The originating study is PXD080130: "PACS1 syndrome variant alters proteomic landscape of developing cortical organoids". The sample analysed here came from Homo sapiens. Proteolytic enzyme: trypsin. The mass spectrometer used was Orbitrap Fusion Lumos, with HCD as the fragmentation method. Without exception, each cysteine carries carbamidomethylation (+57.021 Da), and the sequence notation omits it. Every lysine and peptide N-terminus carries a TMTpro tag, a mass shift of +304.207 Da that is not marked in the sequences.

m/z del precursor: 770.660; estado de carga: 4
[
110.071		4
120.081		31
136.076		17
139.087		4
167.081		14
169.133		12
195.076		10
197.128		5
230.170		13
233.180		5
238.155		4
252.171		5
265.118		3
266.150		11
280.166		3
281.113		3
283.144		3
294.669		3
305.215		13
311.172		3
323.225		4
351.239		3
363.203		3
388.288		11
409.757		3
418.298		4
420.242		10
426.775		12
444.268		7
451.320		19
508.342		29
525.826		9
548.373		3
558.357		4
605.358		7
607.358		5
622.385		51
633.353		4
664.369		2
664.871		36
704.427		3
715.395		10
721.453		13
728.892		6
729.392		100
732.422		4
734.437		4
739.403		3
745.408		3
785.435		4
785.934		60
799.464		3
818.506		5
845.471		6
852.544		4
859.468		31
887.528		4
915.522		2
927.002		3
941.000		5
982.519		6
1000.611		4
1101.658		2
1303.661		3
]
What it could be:
- DKPTYDEIFYTLS(+79.97)PVNGK 98%
Elemental formula: C120[13C]21H219N24[15N]6O43P
Backbone bonds with an ion: 14 of 17
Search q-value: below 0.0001
Protein: EH domain-containing protein 1 (EHD1, Q9H4M9)
Location: 444-461
Measured neutral mass: 3078.611 Da
Ion assignments:
[
110.071		4 <unassigned>
120.081		31 <imm F>
136.076		17 <imm Y>
139.087		4 <unassigned>
167.081		14 <unassigned>
169.133		12 <internal PV-CO>
195.076		10 <unassigned>
197.128		5 <internal PV>
230.170		13 <unassigned>
233.180		5 <unassigned>
238.155		4 <unassigned>
252.171		5 <unassigned>
265.118		3 <internal TY>
266.150		11 <unassigned>
280.166		3 <unassigned>
281.113		3 <unassigned>
283.144		3 <unassigned>
294.669		3 <unassigned>
305.215		13 <cleaved tag>
311.172		3 <internal PVN>
323.225		4 <unassigned>
351.239		3 <unassigned>
363.203		3 <unassigned>
388.288		11 <unassigned>
409.757		3 <y(5)^2>
418.298		4 <unassigned>
420.242		10 <b(1)>
426.775		12 <b(2)^2>
444.268		7 <y(6)-H3PO4^2>
451.320		19 <y(1)>
508.342		29 <y(2)>
525.826		9 <b(4)^2>
548.373		3 <unassigned>
558.357		4 <unassigned>
605.358		7 <y(3)-NH3>
607.358		5 <b(5)^2>
622.385		51 <y(3)>
633.353		4 <unassigned>
664.369		2 <unassigned>
664.871		36 <b(6)^2>
704.427		3 <y(4)-NH3>
715.395		10 <unassigned>
721.453		13 <y(4)>
728.892		6 <unassigned>
729.392		100 <b(7)^2>
732.422		4 <unassigned>
734.437		4 <unassigned>
739.403		3 <unassigned>
745.408		3 <unassigned>
785.435		4 <unassigned>
785.934		60 <b(8)^2>
799.464		3 <unassigned>
818.506		5 <y(5)>
845.471		6 <unassigned>
852.544		4 <b(2)>
859.468		31 <b(9)^2>
887.528		4 <y(6)-H3PO4>
915.522		2 <unassigned>
927.002		3 <unassigned>
941.000		5 <b(10)^2>
982.519		6 <b(11)-H2O^2>
1000.611		4 <y(7)-H3PO4>
1101.658		2 <y(8)-H3PO4>
1303.661		3 <unassigned>
]